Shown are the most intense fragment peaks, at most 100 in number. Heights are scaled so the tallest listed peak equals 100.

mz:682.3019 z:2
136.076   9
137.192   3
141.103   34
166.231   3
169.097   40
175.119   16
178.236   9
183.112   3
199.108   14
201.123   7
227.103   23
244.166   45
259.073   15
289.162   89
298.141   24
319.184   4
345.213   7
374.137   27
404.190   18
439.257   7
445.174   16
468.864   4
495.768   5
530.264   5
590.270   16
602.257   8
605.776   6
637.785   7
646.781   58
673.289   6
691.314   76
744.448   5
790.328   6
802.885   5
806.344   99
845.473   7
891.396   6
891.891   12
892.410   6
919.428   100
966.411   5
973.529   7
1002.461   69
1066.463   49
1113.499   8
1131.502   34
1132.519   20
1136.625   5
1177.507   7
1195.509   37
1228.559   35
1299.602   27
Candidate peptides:
1. APEM(+15.99)LDTWDNR	99%
Modified residues: oxidation on M4; Theoretical neutral mass: 1362.5874 Da; Error: +1.3 ppm; Share of listed intensity explained: 78%; Bond coverage: 10 of 10; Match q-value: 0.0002
Fragment ions: 141.103 -> a(2), 169.097 -> b(2), 175.119 -> y(1), 199.108 -> internal-PE-CO, 227.103 -> internal-PE, 289.162 -> y(2), 298.141 -> b(3), 374.137 -> internal-PEM(+15.99), 404.190 -> y(3), 445.174 -> b(4), 590.270 -> y(4), 637.785 -> y(10)-H2O 2+, 646.781 -> y(10) 2+, 673.289 -> b(6), 691.314 -> y(5), 806.344 -> y(6), 919.428 -> y(7), 1002.461 -> y(8)-CH4SO, 1066.463 -> y(8), 1131.502 -> y(9)-CH4SO, 1177.507 -> y(9)-H2O, 1195.509 -> y(9), 1228.559 -> y(10)-CH4SO

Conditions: The study covers Spodoptera frugiperda and Trichoplusia ni. Conditions of this sample: strain: High Five; material: cells; extract: tryptic peptides, high pH reversed-phase prefractionated; method: MaxQuant Andromeda peak list, HCD FTMS. Enzyme: trypsin. Fragments with a clear isotope pattern were recalculated as singly charged ions.